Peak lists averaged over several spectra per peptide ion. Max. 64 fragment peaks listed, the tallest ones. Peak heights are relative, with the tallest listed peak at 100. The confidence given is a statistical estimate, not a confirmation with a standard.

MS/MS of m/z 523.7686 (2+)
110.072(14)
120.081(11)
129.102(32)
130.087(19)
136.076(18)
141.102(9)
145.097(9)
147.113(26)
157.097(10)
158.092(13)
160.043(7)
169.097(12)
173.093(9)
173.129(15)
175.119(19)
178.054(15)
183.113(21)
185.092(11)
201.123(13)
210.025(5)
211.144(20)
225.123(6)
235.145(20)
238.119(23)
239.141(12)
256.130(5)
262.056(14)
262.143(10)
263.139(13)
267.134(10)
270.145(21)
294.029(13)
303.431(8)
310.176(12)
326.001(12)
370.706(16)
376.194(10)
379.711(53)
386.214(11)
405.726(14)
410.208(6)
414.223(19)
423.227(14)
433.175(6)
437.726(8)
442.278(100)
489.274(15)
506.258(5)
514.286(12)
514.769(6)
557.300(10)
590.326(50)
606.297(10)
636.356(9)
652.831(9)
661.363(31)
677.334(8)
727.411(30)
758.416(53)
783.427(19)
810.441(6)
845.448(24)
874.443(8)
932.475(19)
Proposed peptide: ATM(ox)GLDPGLR
Confidence: 0.99
PTMs: oxidation on M3 | Formula: C43H75N13O15S | Monoisotopic mass: 1045.5226 Da | Source protein: Protein YhgF (yhgF, P46837) | Position in protein: 328-337 | Organism: Escherichia coli
Ion assignments:
- y4, 442.28
- y7, 727.41
- y1, 175.12
- y8-CH4SO++, 405.73
- y1-NH3, 158.09
- y5, 557.30
- b2, 173.09
- a2, 145.10
- y8, 874.44
- y8++, 437.73
- p-H2O++, 514.77
- y8-CH4SO, 810.44
- int(M(ox)GLD), 433.18
- b3-CH4SO, 256.13

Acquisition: Sampled organism(s): Escherichia coli. Frag. method: HCD.